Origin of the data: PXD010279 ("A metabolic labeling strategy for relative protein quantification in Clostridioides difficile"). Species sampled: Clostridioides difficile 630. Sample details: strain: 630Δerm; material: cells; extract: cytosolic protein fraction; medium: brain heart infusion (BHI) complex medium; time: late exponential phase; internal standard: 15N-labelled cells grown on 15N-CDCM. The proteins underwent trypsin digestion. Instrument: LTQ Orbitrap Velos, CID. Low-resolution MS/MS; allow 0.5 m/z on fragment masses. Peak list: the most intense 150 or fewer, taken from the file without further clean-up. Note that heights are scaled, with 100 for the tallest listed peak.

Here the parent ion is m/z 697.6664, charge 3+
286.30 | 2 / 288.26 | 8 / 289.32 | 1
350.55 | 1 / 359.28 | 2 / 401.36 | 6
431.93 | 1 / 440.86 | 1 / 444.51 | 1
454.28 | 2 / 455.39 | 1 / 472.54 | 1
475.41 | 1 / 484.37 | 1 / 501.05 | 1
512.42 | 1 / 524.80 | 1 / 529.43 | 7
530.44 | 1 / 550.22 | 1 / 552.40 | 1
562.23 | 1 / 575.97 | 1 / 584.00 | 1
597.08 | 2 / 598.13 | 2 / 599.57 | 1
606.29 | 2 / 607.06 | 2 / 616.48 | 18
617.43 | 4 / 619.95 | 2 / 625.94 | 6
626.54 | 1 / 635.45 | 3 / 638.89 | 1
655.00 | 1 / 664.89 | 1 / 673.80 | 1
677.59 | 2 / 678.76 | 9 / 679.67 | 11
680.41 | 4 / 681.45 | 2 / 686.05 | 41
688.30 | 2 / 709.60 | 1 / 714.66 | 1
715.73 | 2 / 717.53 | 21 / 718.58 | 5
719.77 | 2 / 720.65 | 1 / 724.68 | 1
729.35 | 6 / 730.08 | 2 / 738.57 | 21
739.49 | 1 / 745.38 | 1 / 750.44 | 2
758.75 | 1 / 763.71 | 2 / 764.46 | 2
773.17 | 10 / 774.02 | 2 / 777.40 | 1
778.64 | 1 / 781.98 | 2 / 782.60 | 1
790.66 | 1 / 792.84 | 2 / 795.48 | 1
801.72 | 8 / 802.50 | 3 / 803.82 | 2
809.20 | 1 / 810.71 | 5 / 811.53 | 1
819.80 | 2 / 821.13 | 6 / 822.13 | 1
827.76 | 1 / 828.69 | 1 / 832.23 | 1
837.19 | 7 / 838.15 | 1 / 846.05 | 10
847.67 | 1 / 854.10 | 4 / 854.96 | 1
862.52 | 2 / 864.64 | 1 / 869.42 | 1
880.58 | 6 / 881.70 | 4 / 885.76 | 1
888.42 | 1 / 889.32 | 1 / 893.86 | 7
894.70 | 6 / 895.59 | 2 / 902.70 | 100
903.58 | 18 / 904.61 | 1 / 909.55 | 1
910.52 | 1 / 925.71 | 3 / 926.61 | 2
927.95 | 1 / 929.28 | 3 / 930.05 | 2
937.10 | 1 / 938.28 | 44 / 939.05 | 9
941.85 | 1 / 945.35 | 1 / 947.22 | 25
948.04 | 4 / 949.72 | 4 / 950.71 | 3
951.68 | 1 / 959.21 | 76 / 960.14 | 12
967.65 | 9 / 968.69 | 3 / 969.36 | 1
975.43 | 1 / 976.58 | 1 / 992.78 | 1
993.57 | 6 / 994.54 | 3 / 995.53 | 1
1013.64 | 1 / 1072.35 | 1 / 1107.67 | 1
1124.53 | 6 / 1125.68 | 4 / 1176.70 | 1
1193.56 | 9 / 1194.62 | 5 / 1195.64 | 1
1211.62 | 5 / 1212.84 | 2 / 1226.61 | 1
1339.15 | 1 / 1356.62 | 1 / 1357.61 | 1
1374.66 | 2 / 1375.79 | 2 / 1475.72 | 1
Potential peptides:
1) VVSWYDNEMSYTSQLIR 99%
Modified residues: none | Elemental formula: C93H139N23O30S | Precursor error: -0.2 ppm | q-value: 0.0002 | Source protein: Glyceraldehyde-3-phosphate dehydrogenase (gapA, Q181T9) | Protein positions: 309-325 | Organism: Clostridioides difficile | Precursor neutral mass: 2089.977 Da | Order not fixed by the main ion series: S3-Y5, D6-E8
Peak assignments: y2 288.26 | y3 401.36 | y4 529.43 | y4+i 530.44 | b10(2+) 606.29 | y5 616.48 | b5 635.45 | b11-H2O(2+) 678.76 | y6 717.53 | y6+i 718.58 | b12(2+) 738.57 | b13-H2O(2+) 773.17 | b13(2+) 781.98 | y13-H2O(2+) 801.72 | b14(2+) 846.05 | y7 880.58 | y7+i 881.70 | b15(2+) 902.70 | y15-H2O(2+) 938.28 | y15(2+) 947.22 | b16(2+) 959.21 | y8 967.65 | y8+i 968.69 | b8 993.57 | b8+i 994.54 | b9 1124.53 | b9+i 1125.68 | b10-H2O 1193.56 | b10-H2O+i 1194.62 | b10 1211.62 | b11 1374.66